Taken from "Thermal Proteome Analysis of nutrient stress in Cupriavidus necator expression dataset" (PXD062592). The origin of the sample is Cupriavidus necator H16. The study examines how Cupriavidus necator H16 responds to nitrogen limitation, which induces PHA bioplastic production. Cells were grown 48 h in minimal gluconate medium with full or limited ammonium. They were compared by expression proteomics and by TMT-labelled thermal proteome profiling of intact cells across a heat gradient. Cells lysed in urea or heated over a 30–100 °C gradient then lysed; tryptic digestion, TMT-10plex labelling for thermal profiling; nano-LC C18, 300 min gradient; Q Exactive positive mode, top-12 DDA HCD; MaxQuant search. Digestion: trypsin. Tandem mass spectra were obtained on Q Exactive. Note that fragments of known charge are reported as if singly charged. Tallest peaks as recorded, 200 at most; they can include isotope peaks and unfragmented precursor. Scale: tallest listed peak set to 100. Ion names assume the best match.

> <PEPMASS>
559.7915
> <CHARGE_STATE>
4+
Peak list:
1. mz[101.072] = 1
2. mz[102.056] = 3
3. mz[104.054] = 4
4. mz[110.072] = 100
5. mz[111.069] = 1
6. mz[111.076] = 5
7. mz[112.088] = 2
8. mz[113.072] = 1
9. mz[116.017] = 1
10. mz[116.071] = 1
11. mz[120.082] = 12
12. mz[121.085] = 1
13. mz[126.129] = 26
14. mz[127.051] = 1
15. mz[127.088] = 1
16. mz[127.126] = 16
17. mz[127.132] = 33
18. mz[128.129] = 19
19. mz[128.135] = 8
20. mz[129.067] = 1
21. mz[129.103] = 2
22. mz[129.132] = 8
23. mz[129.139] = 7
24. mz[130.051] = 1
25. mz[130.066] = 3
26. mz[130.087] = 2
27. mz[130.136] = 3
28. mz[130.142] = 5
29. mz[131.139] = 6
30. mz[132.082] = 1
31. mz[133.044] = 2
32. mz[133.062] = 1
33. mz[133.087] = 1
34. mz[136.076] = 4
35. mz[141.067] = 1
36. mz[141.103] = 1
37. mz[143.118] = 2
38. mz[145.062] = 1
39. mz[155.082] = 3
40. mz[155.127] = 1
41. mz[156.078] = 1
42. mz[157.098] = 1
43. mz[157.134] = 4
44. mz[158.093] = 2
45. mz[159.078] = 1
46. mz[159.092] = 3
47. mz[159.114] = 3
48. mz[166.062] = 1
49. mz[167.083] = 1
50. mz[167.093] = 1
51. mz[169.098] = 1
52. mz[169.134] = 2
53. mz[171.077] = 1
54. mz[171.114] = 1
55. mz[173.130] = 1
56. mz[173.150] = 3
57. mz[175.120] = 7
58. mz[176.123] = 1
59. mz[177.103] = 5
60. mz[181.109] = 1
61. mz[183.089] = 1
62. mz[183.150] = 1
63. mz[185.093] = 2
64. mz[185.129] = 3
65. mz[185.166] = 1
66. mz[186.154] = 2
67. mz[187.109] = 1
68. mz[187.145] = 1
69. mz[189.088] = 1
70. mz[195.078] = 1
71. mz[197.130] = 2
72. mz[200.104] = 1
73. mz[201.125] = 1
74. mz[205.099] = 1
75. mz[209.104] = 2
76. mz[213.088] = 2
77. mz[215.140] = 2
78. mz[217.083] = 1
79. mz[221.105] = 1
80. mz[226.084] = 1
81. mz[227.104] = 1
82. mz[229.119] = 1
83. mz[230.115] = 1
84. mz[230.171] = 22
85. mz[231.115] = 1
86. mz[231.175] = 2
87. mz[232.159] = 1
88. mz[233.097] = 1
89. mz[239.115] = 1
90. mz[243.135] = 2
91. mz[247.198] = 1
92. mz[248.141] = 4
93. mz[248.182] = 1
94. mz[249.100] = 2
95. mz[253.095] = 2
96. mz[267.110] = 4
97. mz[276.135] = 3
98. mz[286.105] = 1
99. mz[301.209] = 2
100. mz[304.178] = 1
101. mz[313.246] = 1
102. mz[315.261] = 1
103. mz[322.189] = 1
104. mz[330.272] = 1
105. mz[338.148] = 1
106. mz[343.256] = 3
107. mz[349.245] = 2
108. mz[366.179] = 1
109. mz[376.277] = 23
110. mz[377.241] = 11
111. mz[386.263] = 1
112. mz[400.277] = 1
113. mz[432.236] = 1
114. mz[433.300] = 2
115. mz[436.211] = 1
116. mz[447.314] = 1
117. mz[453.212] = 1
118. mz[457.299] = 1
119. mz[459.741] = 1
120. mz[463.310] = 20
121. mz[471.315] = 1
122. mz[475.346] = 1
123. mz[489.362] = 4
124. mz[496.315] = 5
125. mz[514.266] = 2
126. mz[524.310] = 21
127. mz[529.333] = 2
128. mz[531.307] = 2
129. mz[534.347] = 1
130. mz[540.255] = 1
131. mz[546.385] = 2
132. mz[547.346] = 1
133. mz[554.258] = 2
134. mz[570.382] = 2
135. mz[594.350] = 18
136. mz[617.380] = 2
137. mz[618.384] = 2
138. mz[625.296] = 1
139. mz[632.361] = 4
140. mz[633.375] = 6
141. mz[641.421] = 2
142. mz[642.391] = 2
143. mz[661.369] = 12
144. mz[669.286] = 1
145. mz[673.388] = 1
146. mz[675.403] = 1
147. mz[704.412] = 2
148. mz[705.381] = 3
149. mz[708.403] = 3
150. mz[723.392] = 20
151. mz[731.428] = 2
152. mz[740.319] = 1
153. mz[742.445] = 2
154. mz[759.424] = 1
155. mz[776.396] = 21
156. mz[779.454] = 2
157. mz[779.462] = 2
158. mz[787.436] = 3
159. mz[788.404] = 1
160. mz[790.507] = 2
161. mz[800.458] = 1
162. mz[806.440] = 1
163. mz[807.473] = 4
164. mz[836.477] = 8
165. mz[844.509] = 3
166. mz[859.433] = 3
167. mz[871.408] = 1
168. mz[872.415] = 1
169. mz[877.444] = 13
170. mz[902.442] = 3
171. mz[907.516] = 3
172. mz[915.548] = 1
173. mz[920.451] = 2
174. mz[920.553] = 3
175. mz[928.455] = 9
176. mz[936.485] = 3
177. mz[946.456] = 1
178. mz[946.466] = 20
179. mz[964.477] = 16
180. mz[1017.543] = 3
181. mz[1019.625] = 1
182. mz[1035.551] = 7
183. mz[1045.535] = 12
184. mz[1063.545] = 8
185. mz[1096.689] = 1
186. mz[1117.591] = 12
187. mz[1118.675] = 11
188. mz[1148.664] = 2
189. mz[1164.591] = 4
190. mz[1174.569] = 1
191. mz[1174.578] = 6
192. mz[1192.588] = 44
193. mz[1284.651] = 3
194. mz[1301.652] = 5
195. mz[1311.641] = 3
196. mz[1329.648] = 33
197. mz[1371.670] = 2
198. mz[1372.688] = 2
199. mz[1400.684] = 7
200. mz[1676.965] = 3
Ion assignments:
y1 +K(tmt): 376.277
y2 +S: 463.310
y2²⁺: 232.159
y3 +M: 594.350
y4 +E: 723.392
y5 +I: 836.477
y6 +A: 907.516
y12²⁺: 788.404
b1 +(tmt)-F: 377.241
b2 +F: 524.310
b3 +H: 661.369
b4 +D: 776.396
b5 +T: 877.444
b6 +S: 964.477
b7 +V: 1063.545
b8 +E: 1192.588
b9 +H: 1329.648
b10 +A: 1400.684
y4-H2O: 705.381
b5-H2O: 859.433
b6-H2O: 946.466
b7-H2O: 1045.535
b8-H2O: 1174.578
b9-H2O: 1311.641
a1: 349.245
a2: 496.315
a3: 633.375
a6: 936.485
a7: 1035.551
a8: 1164.591
a9: 1301.652
a10: 1372.688
int AI-CO: 157.134
int SV-CO: 159.114
int SV-H2O: 169.098
int TS-H2O: 171.077
int HA-CO: 181.109
int AI: 185.129
int SV: 187.109
int TS: 189.088
int VE-CO: 201.125
int HA: 209.104
int IE-CO: 215.140
int DT: 217.083
int VE: 229.119
int EH-CO: 239.115
int IE: 243.135
int EH-H2O: 249.100
int HD: 253.095
int EH: 267.110
int HAI: 322.189
int EHA: 338.148
int VEH: 366.179
int SVEH: 453.212
Imm-E: 102.056
Imm-M: 104.054
Imm-H: 110.072
Imm-F: 120.082
cleaved tag: 230.171
reporter ion: 126.129
reporter ion: 127.126
reporter ion: 127.132
reporter ion: 128.129
reporter ion: 128.135
reporter ion: 129.132
reporter ion: 129.139
reporter ion: 130.136
reporter ion: 130.142
reporter ion: 131.139
Imm-H M+1: 111.076
Imm-F M+1: 121.085
cleaved tag M+1: 231.175
ID: (tmt)-FFHDTSVEHAIEMSK(tmt)
Match confidence: high
Chemical formula: C95[13C]8H156N22[15N]2O29S | Bonds covered: 14 of 14 | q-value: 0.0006 | Source protein: Ribosome-binding factor A (rbfA, Q0K9C0) | Position in protein: 95-109 | Precursor neutral mass: 2235.137 Da